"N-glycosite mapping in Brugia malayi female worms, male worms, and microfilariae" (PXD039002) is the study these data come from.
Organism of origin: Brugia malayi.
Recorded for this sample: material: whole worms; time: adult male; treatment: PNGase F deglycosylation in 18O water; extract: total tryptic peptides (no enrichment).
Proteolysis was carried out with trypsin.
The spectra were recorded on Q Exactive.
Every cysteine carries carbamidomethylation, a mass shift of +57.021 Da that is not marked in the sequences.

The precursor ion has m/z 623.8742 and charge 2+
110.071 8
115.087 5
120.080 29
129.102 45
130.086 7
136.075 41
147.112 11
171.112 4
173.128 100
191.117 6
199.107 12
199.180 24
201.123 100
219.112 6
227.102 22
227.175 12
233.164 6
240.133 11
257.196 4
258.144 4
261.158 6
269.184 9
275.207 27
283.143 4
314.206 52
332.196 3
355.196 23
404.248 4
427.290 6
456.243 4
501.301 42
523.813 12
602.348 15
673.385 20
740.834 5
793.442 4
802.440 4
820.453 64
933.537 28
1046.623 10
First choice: SLLIFATPEKK, 99%
Elemental formula: C59H99N13O16
Monoisotopic mass: 1245.7333 Da
Mass error: +0.5 ppm
Bonds covered: 9 of 10
Order not shown by the fragments: S1-L2
Marked peaks:
201.123	b2
173.128	a2
820.453	y7
314.206	b3
129.102	y1-H2O
501.301	y4
120.080	F immonium
933.537	y8
275.207	y2
199.180	internal-LL-CO
355.196	internal-PEK
227.102	internal-PE
673.385	y6
602.348	y5
199.107	internal-TP
227.175	internal-LL
523.813	y9²⁺
147.112	y1
240.133	internal-EK-H2O
1046.623	y9
130.086	y1-NH3
219.112	internal-FA
261.158	internal-IF
233.164	internal-IF-CO
191.117	internal-FA-CO
427.290	b4
802.440	y7-H2O
257.196	y2-H2O
258.144	internal-EK
456.243	internal-TPEK
171.112	internal-TP-CO
404.248	y3
332.196	internal-IFA